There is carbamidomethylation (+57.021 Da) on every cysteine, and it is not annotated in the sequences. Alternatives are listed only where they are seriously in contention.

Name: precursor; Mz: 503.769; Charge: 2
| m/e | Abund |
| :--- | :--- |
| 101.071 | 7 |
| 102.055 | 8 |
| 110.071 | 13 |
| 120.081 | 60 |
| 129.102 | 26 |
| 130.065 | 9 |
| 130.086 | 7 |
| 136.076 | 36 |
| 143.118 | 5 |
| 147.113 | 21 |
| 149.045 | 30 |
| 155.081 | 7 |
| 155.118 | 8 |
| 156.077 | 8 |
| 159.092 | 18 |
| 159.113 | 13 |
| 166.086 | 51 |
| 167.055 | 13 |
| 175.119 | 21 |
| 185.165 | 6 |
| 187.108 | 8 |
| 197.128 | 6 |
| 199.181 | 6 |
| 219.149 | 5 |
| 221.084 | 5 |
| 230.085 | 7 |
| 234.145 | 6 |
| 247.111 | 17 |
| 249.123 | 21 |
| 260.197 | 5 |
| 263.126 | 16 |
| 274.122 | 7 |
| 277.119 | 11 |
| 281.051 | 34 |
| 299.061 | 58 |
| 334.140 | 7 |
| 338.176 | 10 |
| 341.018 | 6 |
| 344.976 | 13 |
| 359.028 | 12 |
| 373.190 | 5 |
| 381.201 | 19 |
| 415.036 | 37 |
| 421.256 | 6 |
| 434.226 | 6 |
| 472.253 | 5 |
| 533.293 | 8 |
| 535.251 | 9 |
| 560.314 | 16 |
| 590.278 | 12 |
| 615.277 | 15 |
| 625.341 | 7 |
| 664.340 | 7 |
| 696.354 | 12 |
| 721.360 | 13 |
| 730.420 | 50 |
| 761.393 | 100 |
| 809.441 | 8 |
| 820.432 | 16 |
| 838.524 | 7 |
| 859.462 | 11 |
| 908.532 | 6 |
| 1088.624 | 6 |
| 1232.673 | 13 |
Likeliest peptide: FEGLNATVR
Estimated probability: 50%
Alternatives: FEGINATVR, 50%
The I/L forms fit the peaks equally well.
Fragment annotation (first sequence):
| m/z | ion |
|---|---|
| 175.119 | y1 |
| 560.314 | y5 |
| 730.420 | y7 |
| 859.462 | y8 |
| 277.119 | b2 |
| 334.140 | b3 |
| 615.277 | b6-NH3 |
| 249.123 | a2 |
| 102.055 | immonium E |
| 120.081 | immonium F |

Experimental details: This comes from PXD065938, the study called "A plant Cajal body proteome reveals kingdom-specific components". Organism of origin: Nicotiana benthamiana. Sample conditions: material: leaf nuclear fractions and isolated Cajal bodies; extract: fluorescence-activated sorted nuclei and particles, crosslink reversed; method: label-free, Orbitrap Exploris 480, top20 HCD; pooled peak list. Digestion protease: trypsin. Fragments with a clear isotope pattern were recalculated as singly charged ions.